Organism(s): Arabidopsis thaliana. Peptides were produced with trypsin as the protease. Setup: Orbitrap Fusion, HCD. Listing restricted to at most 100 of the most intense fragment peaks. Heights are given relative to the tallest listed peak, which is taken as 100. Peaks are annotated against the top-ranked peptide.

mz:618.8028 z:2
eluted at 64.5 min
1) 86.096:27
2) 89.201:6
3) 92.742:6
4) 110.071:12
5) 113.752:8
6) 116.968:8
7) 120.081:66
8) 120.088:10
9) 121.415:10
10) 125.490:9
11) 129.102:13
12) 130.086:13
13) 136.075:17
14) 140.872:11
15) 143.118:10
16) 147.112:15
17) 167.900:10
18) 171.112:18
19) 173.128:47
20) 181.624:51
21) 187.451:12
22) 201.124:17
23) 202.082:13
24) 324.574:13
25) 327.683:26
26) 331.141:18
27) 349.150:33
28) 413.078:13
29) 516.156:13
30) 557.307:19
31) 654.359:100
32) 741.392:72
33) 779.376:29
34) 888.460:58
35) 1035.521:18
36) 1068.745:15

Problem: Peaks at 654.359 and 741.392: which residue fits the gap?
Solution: For a gap of 87.033, the match is serine (S), with residue mass 87.032.

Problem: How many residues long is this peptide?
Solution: Residue count: 11.

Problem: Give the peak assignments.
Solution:
- 557.307: y5
- 654.359: y6
- 327.683: y6²⁺
- 741.392: y7
- 888.460: y8
- 1035.521: y9
- 202.082: b2
- 349.150: b3
- 331.141: b3-H2O
- 120.081: imm F

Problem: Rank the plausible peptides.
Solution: NSFFSPPTPSR
Reliability: firm, 99%

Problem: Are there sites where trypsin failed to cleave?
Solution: No missed sites.

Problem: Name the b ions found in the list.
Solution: b2 and b3.